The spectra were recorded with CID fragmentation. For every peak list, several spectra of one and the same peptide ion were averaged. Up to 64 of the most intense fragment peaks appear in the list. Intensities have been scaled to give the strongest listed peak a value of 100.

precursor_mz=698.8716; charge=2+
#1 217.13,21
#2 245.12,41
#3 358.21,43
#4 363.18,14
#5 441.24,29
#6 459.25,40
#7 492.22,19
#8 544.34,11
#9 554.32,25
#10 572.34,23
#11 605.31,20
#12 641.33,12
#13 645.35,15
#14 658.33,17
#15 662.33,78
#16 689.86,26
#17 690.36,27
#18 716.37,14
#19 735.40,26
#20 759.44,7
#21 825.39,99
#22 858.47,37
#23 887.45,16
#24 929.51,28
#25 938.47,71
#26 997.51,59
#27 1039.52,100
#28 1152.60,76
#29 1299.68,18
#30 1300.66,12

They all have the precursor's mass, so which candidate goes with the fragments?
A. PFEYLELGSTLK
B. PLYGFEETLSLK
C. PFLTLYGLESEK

Candidate C.

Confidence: very high
Peak assignments:
mz,ion
217.13,a2
245.12,b2
358.21,b3
363.18,y3
441.24,b4-H2O
459.25,b4
492.22,y4
544.34,a5
554.32,b5-H2O
572.34,b5
605.31,y5
641.33,y11-H2O^2
662.33,y6
689.86,p-H2O^2
690.36,p-H2O^2 M+1
735.40,b6
825.39,y7
938.47,y8
1039.52,y9
1152.60,y10
1299.68,y11
1300.66,y11 M+1